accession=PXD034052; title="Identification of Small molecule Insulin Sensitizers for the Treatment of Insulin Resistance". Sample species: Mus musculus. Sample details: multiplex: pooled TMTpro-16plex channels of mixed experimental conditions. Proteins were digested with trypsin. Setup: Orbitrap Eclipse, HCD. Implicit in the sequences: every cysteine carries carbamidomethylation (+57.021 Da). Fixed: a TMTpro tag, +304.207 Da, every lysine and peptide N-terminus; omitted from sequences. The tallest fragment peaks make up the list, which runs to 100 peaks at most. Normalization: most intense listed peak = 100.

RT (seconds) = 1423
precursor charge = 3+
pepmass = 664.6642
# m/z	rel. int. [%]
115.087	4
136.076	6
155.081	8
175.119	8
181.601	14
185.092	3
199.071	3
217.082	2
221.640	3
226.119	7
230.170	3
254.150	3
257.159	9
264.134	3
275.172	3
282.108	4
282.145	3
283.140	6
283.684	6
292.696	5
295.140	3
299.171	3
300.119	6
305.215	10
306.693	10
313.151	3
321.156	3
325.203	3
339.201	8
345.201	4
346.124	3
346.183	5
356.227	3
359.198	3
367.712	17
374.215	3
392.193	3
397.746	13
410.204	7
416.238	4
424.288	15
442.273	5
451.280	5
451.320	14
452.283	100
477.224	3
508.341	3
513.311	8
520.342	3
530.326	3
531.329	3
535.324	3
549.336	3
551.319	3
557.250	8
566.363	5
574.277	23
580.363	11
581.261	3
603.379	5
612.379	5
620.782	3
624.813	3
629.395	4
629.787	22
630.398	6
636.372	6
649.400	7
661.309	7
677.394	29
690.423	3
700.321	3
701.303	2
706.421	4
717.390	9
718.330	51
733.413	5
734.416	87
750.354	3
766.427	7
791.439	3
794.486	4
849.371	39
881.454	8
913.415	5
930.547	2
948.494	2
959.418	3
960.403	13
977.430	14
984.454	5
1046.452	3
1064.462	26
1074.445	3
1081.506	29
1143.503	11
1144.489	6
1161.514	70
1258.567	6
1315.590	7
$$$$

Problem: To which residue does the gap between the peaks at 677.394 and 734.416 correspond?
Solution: The distance between the peaks is 57.022, which fits the residue mass of glycine (G), 57.021.

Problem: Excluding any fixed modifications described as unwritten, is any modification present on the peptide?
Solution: No, none to report.

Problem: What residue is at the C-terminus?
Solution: Arginine [R].

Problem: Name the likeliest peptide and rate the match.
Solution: FPQGPPSQMGSPMGNR 0.99

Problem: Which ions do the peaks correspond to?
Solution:
175.12	y1
346.18	y3
477.22	y4
574.28	y5
661.31	y6
718.33	y7
849.37	y8
977.43	y9
1064.46	y10
1161.51	y11
581.26	y11²⁺
1258.57	y12
629.79	y12²⁺
1315.59	y13
452.28	b1
549.34	b2
677.39	b3
734.42	b4
557.25	y5-NH3
700.32	y7-H2O
701.30	y7-NH3
959.42	y9-H2O
960.40	y9-NH3
1046.45	y10-H2O
1143.50	y11-H2O
1144.49	y11-NH3
620.78	y12-H2O²⁺
531.33	b2-H2O
717.39	b4-NH3
424.29	a1
649.40	a3
706.42	a4
155.08	int GP
185.09	int PS
226.12	int PQ
264.13	int PPS-H2O
282.15	int PPS
283.14	int PQG
295.14	int PSQ-H2O
313.15	int PSQ
410.20	int PPSQ
305.22	whole tag